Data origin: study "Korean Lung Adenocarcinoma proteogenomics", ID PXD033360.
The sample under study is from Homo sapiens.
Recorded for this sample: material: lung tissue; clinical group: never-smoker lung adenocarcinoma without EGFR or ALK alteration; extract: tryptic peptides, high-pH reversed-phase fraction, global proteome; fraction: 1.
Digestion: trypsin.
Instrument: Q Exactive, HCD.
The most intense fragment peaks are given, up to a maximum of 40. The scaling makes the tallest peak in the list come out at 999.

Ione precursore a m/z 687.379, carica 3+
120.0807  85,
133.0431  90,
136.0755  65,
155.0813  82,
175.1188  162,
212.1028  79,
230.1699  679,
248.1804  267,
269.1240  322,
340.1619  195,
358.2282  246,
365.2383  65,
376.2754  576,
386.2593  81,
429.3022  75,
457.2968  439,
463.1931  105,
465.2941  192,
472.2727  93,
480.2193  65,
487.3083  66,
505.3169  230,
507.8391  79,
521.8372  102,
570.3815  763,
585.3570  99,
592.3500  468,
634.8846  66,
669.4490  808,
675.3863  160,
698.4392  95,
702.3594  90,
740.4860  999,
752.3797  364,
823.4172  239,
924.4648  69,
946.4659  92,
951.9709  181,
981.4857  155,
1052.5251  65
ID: [TMT6plex]-QVLVAPGNAGTAC[Carbamidomethyl]SEK[TMT6plex], firm
Modified residues: a TMT 6/10/11-plex tag on the N-terminus, carbamidomethylation on C13 and a TMT 6/10/11-plex tag on K16
Elemental formula: C82[13C]8H152N22[15N]2O28S
Calculated mass: 2059.1138 Da
Intensity explained: 76%
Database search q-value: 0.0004
Neutral mass: 2059.115 Da
Ion assignments: 740.4860 = b5 | 669.4490 = b4 | 570.3815 = b3 | 230.1699 = cleaved tag | 376.2754 = y1 | 592.3500 = y3 | 457.2968 = b2 | 752.3797 = y4 | 269.1240 = internal-PGN | 358.2282 = b1 | 823.4172 = y5 | 505.3169 = y2 | 340.1619 = internal-APGN | 981.4857 = y7 | 133.0431 = imm C(cam) | 155.0813 = internal-PG | 429.3022 = a2 | 924.4648 = y6 | 487.3083 = y2-H2O | 1052.5251 = y8